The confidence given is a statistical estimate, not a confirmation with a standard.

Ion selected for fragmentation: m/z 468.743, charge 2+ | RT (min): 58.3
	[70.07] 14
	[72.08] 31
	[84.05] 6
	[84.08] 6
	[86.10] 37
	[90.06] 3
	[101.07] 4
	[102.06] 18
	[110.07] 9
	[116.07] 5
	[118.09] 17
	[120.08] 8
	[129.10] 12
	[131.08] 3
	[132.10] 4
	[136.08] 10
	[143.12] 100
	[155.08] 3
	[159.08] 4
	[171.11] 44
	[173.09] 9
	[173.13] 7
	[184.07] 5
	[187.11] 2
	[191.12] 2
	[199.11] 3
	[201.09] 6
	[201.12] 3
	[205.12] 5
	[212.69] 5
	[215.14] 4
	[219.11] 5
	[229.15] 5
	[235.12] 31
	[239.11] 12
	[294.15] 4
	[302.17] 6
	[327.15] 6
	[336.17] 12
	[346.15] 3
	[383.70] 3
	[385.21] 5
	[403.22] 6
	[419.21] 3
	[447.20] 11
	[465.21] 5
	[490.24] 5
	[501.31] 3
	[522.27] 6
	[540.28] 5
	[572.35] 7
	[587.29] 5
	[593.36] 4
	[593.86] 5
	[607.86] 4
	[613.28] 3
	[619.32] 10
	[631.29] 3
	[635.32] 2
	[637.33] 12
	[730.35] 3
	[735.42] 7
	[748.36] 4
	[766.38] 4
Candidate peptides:
  GLEPHTPSV 99%
Chemical formula: C41H65N11O14; Bonds covered: 7 of 8; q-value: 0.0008; Organism: Homo sapiens
Fragment assignments:
	[70.07] 14 = immonium P
	[72.08] 31 = immonium V
	[84.05] 6 = immonium E-H2O
	[84.08] 6 = unassigned
	[86.10] 37 = immonium L/I
	[90.06] 3 = unassigned
	[101.07] 4 = unassigned
	[102.06] 18 = immonium E
	[110.07] 9 = immonium H
	[116.07] 5 = unassigned
	[118.09] 17 = y1
	[120.08] 8 = unassigned
	[129.10] 12 = unassigned
	[131.08] 3 = unassigned
	[132.10] 4 = unassigned
	[136.08] 10 = unassigned
	[143.12] 100 = a2
	[155.08] 3 = unassigned
	[159.08] 4 = unassigned
	[171.11] 44 = b2
	[173.09] 9 = unassigned
	[173.13] 7 = unassigned
	[184.07] 5 = unassigned
	[187.11] 2 = y2-H2O
	[191.12] 2 = unassigned
	[199.11] 3 = internal-TP
	[201.09] 6 = unassigned
	[201.12] 3 = unassigned
	[205.12] 5 = y2
	[212.69] 5 = unassigned
	[215.14] 4 = unassigned
	[219.11] 5 = unassigned
	[229.15] 5 = unassigned
	[235.12] 31 = internal-PH
	[239.11] 12 = internal-HT
	[294.15] 4 = unassigned
	[302.17] 6 = y3
	[327.15] 6 = unassigned
	[336.17] 12 = internal-PHT
	[346.15] 3 = unassigned
	[383.70] 3 = unassigned
	[385.21] 5 = y4-H2O
	[403.22] 6 = y4
	[419.21] 3 = unassigned
	[447.20] 11 = unassigned
	[465.21] 5 = internal-EPHT
	[490.24] 5 = unassigned
	[501.31] 3 = unassigned
	[522.27] 6 = y5-H2O
	[540.28] 5 = y5
	[572.35] 7 = unassigned
	[587.29] 5 = unassigned
	[593.36] 4 = unassigned
	[593.86] 5 = unassigned
	[607.86] 4 = unassigned
	[613.28] 3 = unassigned
	[619.32] 10 = y6-H2O
	[631.29] 3 = unassigned
	[635.32] 2 = b6
	[637.33] 12 = y6
	[730.35] 3 = unassigned
	[735.42] 7 = unassigned
	[748.36] 4 = y7-H2O
	[766.38] 4 = y7

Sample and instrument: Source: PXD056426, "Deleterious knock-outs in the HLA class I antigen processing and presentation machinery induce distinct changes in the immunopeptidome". Material from Homo sapiens was analysed. Experimental condition: strain: HAP1; material: cultured cells; extract: HLA class I immunopeptides (W6/32 immunoprecipitation). Note that the peptides were measured with no protease digestion. Setup: Q Exactive HF, HCD.